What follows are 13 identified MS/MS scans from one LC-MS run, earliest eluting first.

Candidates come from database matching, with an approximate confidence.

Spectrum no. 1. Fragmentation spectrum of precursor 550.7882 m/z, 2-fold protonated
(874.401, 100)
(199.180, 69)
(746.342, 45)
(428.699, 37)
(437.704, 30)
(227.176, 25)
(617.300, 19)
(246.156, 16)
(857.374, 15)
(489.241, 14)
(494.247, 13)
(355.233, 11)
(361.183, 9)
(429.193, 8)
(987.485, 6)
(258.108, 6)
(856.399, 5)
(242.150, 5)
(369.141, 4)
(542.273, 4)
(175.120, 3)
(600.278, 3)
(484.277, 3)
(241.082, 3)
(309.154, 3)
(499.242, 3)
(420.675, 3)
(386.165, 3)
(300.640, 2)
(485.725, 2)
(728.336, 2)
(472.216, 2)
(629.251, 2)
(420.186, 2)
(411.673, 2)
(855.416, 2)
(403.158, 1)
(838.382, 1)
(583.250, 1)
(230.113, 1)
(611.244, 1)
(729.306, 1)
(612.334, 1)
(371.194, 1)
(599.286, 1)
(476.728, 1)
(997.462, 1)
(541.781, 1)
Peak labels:
175.120: y1
246.156: y2
361.183: y3
489.241: y4
617.300: y5
309.154: y5²⁺
746.342: y6
874.401: y7
437.704: y7²⁺
987.485: y8
494.247: y8²⁺
227.176: b2
355.233: b3
484.277: b4
612.334: b5
855.416: b7
472.216: y4-NH3
599.286: y5-H2O
600.278: y5-NH3
300.640: y5-NH3²⁺
728.336: y6-H2O
857.374: y7-NH3
428.699: y7-H2O²⁺
429.193: y7-NH3²⁺
199.180: a2
541.781: prec-H2O²⁺
542.273: prec-NH3²⁺
230.113: int. QE-CO
242.150: int. IQ
258.108: int. QE
371.194: int. IQE
386.165: int. QEQ
Likeliest peptide: LIQEQQDAR [99%]
Theoretical neutral mass: 1099.5622 Da
Explained intensity: 93%
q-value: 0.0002

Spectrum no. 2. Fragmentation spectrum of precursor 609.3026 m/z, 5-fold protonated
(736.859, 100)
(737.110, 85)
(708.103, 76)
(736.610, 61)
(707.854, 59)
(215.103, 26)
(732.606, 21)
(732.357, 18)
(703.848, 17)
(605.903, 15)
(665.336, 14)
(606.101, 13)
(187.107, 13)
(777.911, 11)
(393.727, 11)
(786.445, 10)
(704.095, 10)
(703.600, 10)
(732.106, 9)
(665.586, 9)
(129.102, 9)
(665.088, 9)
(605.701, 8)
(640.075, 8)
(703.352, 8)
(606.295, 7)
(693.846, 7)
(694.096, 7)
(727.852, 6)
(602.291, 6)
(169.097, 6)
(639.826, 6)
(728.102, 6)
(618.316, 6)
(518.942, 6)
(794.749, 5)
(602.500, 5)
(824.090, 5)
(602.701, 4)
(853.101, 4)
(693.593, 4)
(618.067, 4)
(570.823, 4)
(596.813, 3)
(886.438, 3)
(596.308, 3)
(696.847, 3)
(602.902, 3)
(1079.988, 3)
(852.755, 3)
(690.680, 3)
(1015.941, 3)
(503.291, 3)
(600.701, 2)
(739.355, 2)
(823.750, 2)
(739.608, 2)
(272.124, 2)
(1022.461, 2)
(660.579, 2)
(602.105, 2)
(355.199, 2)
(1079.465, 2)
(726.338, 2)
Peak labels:
503.291: y4
786.445: y7
393.727: y7²⁺
570.823: y10²⁺
777.911: y14²⁺
518.942: y14³⁺
690.680: y18³⁺
794.749: y21³⁺
823.750: y22³⁺
852.755: y23³⁺
886.438: y24³⁺
215.103: b2
272.124: b3
187.107: a2
605.701: prec-H2O⁵⁺
605.903: prec-NH3⁵⁺
606.101: prec-NH3⁵⁺ M+1
824.090: y22³⁺ M+1
Likeliest peptide: VDGNTSSPSKEEEKPSTEPEKPSVVTQR [90%]
Theoretical neutral mass: 3041.4789 Da
Explained intensity: 18%
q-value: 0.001

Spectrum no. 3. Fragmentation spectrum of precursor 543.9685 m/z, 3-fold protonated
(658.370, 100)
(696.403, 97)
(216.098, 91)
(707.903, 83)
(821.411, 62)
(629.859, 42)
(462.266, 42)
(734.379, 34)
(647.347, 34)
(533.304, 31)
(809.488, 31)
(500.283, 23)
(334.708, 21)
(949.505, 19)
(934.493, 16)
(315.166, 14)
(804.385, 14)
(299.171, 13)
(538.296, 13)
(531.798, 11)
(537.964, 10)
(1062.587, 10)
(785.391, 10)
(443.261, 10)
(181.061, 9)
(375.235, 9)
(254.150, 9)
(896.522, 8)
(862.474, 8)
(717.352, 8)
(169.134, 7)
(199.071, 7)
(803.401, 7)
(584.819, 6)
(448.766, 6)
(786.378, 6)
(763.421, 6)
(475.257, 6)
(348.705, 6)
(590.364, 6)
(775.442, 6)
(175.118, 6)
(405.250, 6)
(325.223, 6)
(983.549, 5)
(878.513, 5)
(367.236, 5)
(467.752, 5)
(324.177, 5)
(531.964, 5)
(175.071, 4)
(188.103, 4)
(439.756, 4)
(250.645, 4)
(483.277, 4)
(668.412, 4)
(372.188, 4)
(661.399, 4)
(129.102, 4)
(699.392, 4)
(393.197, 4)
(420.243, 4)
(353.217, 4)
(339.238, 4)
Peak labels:
175.118: y1
375.235: y3
462.266: y4
533.304: y5
647.347: y6
324.177: y6²⁺
734.379: y7
821.411: y8
934.493: y9
467.752: y9²⁺
443.261: b4
500.283: b5
250.645: b5²⁺
299.171: b6²⁺
696.403: b7
348.705: b7²⁺
809.488: b8
405.250: b8²⁺
896.522: b9
448.766: b9²⁺
983.549: b10
584.819: b12²⁺
717.352: y7-NH3
803.401: y8-H2O
804.385: y8-NH3
878.513: b9-H2O
439.756: b9-H2O²⁺
483.277: b10-H2O²⁺
668.412: a7
537.964: prec-H2O³⁺
538.296: prec-NH3³⁺
175.071: int. SS
188.103: int. SQ-CO
216.098: int. SQ
254.150: int. VGP
315.166: int. SQV
353.217: int. VGPV
367.236: int. GPVL
372.188: int. SQVG
Likeliest peptide: KSQVGPVLSSNASTVR [99%]
Theoretical neutral mass: 1628.8846 Da
Explained intensity: 63%
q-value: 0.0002

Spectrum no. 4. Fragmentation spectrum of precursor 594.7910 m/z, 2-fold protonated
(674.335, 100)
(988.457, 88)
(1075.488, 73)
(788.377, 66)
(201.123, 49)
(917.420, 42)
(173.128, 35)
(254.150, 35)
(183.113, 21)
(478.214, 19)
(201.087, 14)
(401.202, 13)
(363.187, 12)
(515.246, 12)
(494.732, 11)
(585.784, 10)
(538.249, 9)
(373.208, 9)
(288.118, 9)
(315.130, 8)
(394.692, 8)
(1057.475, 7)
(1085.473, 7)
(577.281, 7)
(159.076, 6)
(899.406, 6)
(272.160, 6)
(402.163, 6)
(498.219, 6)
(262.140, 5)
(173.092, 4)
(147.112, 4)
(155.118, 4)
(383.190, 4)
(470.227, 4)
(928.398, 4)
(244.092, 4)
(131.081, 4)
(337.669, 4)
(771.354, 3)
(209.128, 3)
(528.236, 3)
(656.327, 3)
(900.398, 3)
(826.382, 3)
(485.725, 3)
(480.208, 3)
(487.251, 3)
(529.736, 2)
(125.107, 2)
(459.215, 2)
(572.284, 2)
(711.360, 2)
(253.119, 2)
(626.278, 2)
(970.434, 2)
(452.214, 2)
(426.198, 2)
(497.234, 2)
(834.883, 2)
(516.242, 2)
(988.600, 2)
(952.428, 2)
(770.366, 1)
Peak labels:
147.112: y1
262.140: y2
363.187: y3
478.214: y4
577.281: y5
674.335: y6
337.669: y6²⁺
788.377: y7
394.692: y7²⁺
917.420: y8
459.215: y8²⁺
988.457: y9
494.732: y9²⁺
1075.488: y10
538.249: y10²⁺
201.123: b2
272.160: b3
401.202: b4
515.246: b5
711.360: b7
656.327: y6-H2O
770.366: y7-H2O
771.354: y7-NH3
899.406: y8-H2O
900.398: y8-NH3
485.725: y9-H2O²⁺
1057.475: y10-H2O
529.736: y10-NH3²⁺
183.113: b2-H2O
254.150: b3-H2O
383.190: b4-H2O
497.234: b5-H2O
498.219: b5-NH3
173.128: a2
373.208: a4
487.251: a5
585.784: prec-H2O²⁺
131.081: int. SA-CO
159.076: int. SA
173.092: int. AE-CO
201.087: int. AE
244.092: int. EN
288.118: int. SAE
315.130: int. AEN
402.163: int. SAEN
426.198: int. NPVD
Likeliest peptide: LSAENPVDTDK [99%]
Theoretical neutral mass: 1187.5670 Da
Explained intensity: 94%
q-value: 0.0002

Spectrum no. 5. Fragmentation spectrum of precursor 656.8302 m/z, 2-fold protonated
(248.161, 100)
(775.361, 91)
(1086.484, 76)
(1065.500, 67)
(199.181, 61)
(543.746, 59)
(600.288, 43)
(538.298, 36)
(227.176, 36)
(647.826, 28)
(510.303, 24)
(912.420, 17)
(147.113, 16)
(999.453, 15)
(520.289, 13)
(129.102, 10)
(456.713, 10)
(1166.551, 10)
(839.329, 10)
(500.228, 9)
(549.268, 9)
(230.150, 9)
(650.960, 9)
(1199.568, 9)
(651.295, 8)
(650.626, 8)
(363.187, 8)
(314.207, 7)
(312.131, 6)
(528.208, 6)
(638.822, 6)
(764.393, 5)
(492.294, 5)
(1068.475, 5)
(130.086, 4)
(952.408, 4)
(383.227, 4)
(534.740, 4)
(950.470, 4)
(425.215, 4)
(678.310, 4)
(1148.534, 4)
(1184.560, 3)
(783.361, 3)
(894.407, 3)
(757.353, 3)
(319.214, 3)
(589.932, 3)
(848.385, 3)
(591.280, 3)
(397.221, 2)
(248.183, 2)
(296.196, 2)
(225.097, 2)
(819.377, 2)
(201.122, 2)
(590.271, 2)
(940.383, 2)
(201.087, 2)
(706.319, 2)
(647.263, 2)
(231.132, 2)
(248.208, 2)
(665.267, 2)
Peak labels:
147.113: y1
248.161: y2
363.187: y3
549.268: y4
678.310: y5
775.361: y6
912.420: y7
456.713: y7²⁺
999.453: y8
500.228: y8²⁺
1086.484: y9
543.746: y9²⁺
1199.568: y10
600.288: y10²⁺
227.176: b2
314.207: b3
538.298: b5
764.393: b7
950.470: b8
1065.500: b9
1166.551: b10
129.102: y1-H2O
130.086: y1-NH3
230.150: y2-H2O
231.132: y2-NH3
757.353: y6-H2O
894.407: y7-H2O
1068.475: y9-H2O
534.740: y9-H2O²⁺
591.280: y10-H2O²⁺
296.196: b3-H2O
383.227: b4-H2O
520.289: b5-H2O
1148.534: b10-H2O
199.181: a2
510.303: a5
647.826: prec-H2O²⁺
201.122: int. LS
225.097: int. SH
312.131: int. SSH
425.215: int. LSSH
528.208: int. PEWD
Likeliest peptide: ILSSHPEWDTK [99%]
Theoretical neutral mass: 1311.6459 Da
Explained intensity: 91%
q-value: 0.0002

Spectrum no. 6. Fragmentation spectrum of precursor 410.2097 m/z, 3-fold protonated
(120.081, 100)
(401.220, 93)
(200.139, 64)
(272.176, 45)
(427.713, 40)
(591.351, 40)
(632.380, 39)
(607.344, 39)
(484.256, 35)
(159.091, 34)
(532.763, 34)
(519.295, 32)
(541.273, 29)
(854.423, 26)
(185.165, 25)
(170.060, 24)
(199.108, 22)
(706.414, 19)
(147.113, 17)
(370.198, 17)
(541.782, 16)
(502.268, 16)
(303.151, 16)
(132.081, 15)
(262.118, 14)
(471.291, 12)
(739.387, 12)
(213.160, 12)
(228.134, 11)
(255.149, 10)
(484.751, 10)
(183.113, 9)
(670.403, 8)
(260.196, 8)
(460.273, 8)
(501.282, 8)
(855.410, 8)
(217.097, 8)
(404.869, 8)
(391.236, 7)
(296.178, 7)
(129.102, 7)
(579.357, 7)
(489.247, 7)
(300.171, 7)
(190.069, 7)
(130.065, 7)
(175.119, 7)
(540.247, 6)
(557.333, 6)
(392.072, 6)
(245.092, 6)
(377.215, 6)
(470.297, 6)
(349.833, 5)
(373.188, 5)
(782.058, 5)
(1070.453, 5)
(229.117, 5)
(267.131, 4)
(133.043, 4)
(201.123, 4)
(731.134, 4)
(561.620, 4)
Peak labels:
175.119: y1
579.357: y4
739.387: y5
370.198: y5²⁺
854.423: y6
427.713: y6²⁺
484.256: y7²⁺
541.273: y8²⁺
262.118: b2
200.139: y3-NH3²⁺
532.763: y8-NH3²⁺
245.092: b2-NH3
120.081: imm. F
133.043: imm. C(cam)
Likeliest peptide: FNIDC[Carbamidomethyl]YLKR [99%]
Theoretical neutral mass: 1227.6070 Da
Explained intensity: 35%
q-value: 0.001

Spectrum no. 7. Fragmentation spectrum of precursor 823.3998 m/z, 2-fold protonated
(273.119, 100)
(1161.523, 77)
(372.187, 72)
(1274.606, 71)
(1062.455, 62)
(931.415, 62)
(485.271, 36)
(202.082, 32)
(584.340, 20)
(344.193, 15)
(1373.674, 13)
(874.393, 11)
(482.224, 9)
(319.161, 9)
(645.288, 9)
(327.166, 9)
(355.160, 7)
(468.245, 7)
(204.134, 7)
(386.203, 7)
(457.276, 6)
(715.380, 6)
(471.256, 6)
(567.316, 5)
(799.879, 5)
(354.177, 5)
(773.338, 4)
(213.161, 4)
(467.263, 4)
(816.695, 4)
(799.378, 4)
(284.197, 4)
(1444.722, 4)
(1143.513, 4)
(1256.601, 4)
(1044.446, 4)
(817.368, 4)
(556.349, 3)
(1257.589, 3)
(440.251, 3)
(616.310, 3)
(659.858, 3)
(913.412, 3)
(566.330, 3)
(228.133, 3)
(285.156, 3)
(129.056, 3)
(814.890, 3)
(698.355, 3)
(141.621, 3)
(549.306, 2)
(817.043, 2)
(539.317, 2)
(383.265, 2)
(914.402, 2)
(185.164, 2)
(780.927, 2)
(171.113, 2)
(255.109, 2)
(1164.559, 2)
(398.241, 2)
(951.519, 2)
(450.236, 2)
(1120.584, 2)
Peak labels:
204.134: y2
319.161: y3
482.224: y4
645.288: y5
874.393: y7
931.415: y8
1062.455: y9
1161.523: y10
1274.606: y11
1373.674: y12
1444.722: y13
202.082: b2
273.119: b3
372.187: b4
485.271: b5
584.340: b6
715.380: b7
913.412: y8-H2O
1044.446: y9-H2O
1143.513: y10-H2O
1256.601: y11-H2O
1257.589: y11-NH3
255.109: b3-H2O
354.177: b4-H2O
355.160: b4-NH3
467.263: b5-H2O
468.245: b5-NH3
566.330: b6-H2O
567.316: b6-NH3
698.355: b7-NH3
344.193: a4
457.276: a5
814.890: prec-NH3²⁺
171.113: int. AV
185.164: int. VI-CO
213.161: int. VI
284.197: int. AVI
285.156: int. NAV
383.265: int. AVIV
398.241: int. NAVI
Likeliest peptide: SNAVIVMGTQYYDGK [99%]
Theoretical neutral mass: 1644.7818 Da
Explained intensity: 90%
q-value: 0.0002

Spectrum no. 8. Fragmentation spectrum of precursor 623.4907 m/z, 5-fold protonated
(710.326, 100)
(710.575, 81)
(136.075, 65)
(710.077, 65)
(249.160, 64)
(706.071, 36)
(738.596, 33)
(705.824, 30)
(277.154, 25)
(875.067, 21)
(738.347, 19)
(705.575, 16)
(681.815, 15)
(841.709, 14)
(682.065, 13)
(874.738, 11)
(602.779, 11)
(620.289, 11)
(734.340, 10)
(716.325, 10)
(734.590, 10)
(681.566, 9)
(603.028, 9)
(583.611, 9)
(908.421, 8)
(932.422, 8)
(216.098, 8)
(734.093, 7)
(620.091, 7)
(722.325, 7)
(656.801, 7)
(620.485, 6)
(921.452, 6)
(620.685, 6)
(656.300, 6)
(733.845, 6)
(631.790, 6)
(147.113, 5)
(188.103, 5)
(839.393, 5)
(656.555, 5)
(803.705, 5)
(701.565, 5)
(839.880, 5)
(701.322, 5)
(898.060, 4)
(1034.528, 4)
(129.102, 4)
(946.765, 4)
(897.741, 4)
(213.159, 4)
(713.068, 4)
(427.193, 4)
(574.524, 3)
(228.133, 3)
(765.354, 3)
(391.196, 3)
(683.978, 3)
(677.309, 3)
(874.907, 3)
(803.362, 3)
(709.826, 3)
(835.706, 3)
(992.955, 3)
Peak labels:
147.113: y1
716.325: y6
427.193: y7²⁺
839.393: y13²⁺
874.907: y14²⁺
583.611: y14³⁺
932.422: y15²⁺
683.978: y17³⁺
722.325: y18³⁺
803.362: y20³⁺
841.709: y21³⁺
874.738: y22³⁺
908.421: y23³⁺
277.154: b2
391.196: b3
129.102: y1-H2O
709.826: b13-H2O²⁺
710.326: b13-NH3²⁺
249.160: a2
620.091: prec-NH3⁵⁺
188.103: int. NT-CO
216.098: int. NT
228.133: int. LN
136.075: imm. Y
620.289: prec-NH3⁵⁺ M+1
620.485: prec-NH3⁵⁺ M+2
620.685: prec-NH3⁵⁺ M+3
875.067: y22³⁺ M+1
Likeliest peptide: YLNTVDDKDSVDAYNRFPFHSYFGDK [99%]
Theoretical neutral mass: 3112.4203 Da
Explained intensity: 48%
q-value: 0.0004

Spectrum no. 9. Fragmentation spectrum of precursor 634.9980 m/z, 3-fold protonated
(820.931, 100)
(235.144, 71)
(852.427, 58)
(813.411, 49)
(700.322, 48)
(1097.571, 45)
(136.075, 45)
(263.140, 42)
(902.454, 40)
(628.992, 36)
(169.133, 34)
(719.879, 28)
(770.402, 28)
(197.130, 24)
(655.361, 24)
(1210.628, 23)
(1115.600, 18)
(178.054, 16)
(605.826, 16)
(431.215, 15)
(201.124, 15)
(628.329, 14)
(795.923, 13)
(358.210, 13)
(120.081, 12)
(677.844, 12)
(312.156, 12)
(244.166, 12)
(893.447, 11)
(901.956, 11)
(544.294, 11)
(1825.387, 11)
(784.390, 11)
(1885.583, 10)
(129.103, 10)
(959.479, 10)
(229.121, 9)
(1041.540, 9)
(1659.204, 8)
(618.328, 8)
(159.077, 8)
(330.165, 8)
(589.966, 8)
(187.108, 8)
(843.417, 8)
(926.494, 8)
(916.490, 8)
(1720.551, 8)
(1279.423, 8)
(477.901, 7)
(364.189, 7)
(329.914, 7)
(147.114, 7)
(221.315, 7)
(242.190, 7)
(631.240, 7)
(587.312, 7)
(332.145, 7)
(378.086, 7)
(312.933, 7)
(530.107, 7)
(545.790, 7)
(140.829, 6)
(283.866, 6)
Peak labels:
147.114: y1
700.322: y6
813.411: y7
926.494: y8
1097.571: y10
1210.628: y11
605.826: y11²⁺
655.361: y12²⁺
719.879: y13²⁺
770.402: y14²⁺
820.931: y15²⁺
902.454: y16²⁺
263.140: b2
364.189: b3
129.103: y1-H2O
893.447: y16-H2O²⁺
959.479: b9-H2O
235.144: a2
628.992: prec-H2O³⁺
201.124: int. IS
312.156: int. TEV-H2O
330.165: int. TEV
332.145: int. TTE
431.215: int. TTEV
136.075: imm. Y
Likeliest peptide: VYTTEVIGNIISEEAHK [99%]
Theoretical neutral mass: 1901.9735 Da
Explained intensity: 61%
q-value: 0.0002

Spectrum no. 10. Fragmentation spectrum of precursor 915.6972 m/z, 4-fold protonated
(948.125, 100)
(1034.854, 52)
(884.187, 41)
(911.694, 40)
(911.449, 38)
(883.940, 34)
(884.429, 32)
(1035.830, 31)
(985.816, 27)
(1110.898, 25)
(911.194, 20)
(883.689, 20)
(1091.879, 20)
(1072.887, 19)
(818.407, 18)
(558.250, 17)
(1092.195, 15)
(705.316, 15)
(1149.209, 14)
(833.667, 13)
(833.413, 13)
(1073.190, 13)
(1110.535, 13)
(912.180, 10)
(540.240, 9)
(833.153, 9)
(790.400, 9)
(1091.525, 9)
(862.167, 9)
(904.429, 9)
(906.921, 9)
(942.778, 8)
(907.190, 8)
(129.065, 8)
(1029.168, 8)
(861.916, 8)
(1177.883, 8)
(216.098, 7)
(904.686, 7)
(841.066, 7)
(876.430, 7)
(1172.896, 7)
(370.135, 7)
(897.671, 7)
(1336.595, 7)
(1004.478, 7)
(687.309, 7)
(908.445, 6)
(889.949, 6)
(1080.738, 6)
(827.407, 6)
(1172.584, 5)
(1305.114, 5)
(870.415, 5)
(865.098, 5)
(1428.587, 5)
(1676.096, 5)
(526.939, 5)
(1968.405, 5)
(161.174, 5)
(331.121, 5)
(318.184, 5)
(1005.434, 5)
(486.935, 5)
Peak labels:
876.430: y7
841.066: y21³⁺
948.125: y24³⁺
985.816: y25³⁺
1034.854: y26³⁺
1091.525: y28³⁺
1110.535: y29³⁺
861.916: y30⁴⁺
1177.883: y31³⁺
129.065: b2
216.098: b3
331.121: b4
558.250: b7
705.316: b8
818.407: b9
827.407: b16²⁺
904.429: b18²⁺
370.135: b5-H2O
540.240: b7-H2O
687.309: b8-H2O
790.400: a9
911.194: prec-H2O⁴⁺
911.449: prec-NH3⁴⁺
862.167: y30⁴⁺ M+1
911.694: prec-NH3⁴⁺ M+1
Likeliest peptide: GASDGGLFIPHSPNRFPGFDIETEELDDETLRK [90%]
Theoretical neutral mass: 3658.7540 Da
Explained intensity: 50%
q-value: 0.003

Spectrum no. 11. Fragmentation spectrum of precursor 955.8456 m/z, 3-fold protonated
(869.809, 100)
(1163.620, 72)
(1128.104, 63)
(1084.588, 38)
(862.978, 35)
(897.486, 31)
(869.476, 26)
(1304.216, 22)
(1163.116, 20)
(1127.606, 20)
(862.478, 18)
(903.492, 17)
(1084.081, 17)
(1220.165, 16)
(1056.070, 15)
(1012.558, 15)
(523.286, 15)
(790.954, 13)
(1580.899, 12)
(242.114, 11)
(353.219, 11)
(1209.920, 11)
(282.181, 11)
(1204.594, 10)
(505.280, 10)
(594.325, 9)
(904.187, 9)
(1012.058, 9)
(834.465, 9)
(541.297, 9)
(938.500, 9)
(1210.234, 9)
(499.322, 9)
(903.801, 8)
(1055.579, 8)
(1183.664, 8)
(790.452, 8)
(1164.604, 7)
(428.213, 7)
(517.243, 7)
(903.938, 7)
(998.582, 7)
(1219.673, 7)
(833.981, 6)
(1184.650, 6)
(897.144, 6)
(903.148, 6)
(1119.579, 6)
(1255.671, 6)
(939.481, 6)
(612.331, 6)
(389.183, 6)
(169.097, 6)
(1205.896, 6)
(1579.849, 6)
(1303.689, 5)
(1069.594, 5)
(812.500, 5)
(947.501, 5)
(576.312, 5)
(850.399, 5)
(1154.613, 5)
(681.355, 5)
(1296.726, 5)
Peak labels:
499.322: y5
812.500: y8
998.582: y9
1183.664: y11
1296.726: y12
790.452: y15²⁺
833.981: y16²⁺
862.478: y17²⁺
1012.058: y19²⁺
1055.579: y20²⁺
1084.081: y21²⁺
1127.606: y22²⁺
1163.116: y23²⁺
1219.673: y24²⁺
869.476: y26³⁺
428.213: b5
541.297: b6
612.331: b7
1303.689: b27²⁺
1154.613: y23-NH3²⁺
242.114: b3-H2O
523.286: b6-H2O
594.325: b7-H2O
681.355: b8-H2O
938.500: b11-H2O
282.181: int. PAL
353.219: int. PALA
790.954: y15²⁺ M+1
862.978: y17²⁺ M+1
1012.558: y19²⁺ M+1
1084.588: y21²⁺ M+1
1220.165: y24²⁺ M+1
Likeliest peptide: ASTPALASGSIWGSPSVINAWANKPAALK [99%]
Theoretical neutral mass: 2864.5185 Da
Explained intensity: 44%
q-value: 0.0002

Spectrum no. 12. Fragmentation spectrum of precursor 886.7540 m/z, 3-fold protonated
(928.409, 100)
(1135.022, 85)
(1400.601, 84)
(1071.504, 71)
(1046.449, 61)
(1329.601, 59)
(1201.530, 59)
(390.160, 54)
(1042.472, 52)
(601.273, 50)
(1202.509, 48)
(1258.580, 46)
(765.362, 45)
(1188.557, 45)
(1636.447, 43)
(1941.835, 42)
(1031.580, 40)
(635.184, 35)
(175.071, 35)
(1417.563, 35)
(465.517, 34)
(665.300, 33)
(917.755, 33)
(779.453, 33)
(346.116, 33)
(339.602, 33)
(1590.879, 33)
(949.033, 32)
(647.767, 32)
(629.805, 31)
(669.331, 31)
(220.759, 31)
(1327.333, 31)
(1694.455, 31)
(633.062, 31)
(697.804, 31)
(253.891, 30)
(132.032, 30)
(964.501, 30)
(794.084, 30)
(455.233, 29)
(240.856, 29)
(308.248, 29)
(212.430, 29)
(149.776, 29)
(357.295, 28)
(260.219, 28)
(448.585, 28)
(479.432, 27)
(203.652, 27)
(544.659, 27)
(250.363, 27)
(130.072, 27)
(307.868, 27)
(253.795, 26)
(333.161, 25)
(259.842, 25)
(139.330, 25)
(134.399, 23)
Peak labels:
765.362: y7
928.409: y8
1201.530: y10
601.273: y10²⁺
1329.601: y11
665.300: y11²⁺
175.071: b2
390.160: b4
1046.449: b10
Likeliest peptide: SSSQPTETDLLVAQC[Carbamidomethyl]LYDLESSSK [90%]
Theoretical neutral mass: 2657.2378 Da
Explained intensity: 22%
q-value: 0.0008

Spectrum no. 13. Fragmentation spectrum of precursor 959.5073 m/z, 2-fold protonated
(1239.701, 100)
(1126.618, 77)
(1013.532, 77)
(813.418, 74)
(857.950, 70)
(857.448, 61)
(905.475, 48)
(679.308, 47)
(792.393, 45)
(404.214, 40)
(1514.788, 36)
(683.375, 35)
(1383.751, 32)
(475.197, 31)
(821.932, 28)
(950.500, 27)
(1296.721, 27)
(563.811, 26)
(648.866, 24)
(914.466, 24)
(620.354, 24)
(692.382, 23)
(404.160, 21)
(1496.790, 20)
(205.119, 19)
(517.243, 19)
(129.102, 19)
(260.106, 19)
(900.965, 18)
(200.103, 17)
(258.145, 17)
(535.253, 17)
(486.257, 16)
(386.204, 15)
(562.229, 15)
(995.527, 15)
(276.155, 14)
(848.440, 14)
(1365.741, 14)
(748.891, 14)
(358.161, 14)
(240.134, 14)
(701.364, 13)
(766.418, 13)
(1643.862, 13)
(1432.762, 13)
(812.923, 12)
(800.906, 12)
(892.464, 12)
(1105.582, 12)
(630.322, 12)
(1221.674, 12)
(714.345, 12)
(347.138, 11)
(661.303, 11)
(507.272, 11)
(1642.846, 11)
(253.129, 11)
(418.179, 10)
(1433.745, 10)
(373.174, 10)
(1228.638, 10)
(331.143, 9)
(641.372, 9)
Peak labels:
205.119: y2
276.155: y3
404.214: y4
535.253: y5
679.308: y7
792.393: y8
905.475: y9
1105.582: y11
1432.762: y14
358.161: b3
486.257: b4
714.345: b6
813.418: b7
914.466: b8
1013.532: b9
507.272: b9²⁺
1126.618: b10
563.811: b10²⁺
1239.701: b11
620.354: b11²⁺
1296.721: b12
648.866: b12²⁺
1383.751: b13
692.382: b13²⁺
1514.788: b14
1642.846: b15
821.932: b15²⁺
857.448: b16²⁺
900.965: b17²⁺
258.145: y3-H2O
386.204: y4-H2O
517.243: y5-H2O
661.303: y7-H2O
995.527: b9-H2O
1365.741: b13-H2O
683.375: b13-H2O²⁺
1496.790: b14-H2O
748.891: b14-H2O²⁺
812.923: b15-H2O²⁺
848.440: b16-H2O²⁺
950.500: prec-H2O²⁺
200.103: int. QA
260.106: int. MQ
331.143: int. MQA
347.138: int. SMQ
373.174: int. DEK
404.160: int. GSMQ
641.372: int. PMVTVL
857.950: b16²⁺ M+1
1643.862: b15 M+1
Likeliest peptide: IDEKPMVTVLLGSMQASV [99%]
Theoretical neutral mass: 1916.9951 Da
Explained intensity: 88%
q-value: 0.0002

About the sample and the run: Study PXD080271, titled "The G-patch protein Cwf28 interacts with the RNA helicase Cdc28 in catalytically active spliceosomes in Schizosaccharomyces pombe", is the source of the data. The sample was obtained from Schizosaccharomyces pombe. The study asks which proteins associate with the essential fission yeast G-patch protein Cwf28, to place it within the spliceosome. Native Cwf28-containing complexes were isolated by tandem affinity purification from a TAP-tagged strain and identified by LC-MS/MS. Two biological replicates were each measured in technical duplicate, with no control pulldown. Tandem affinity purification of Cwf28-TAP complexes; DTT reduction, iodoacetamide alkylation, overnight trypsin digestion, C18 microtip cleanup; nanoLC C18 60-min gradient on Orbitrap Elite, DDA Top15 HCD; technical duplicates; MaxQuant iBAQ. The protease used was trypsin. How were the spectra acquired? On LTQ Orbitrap Elite, using HCD.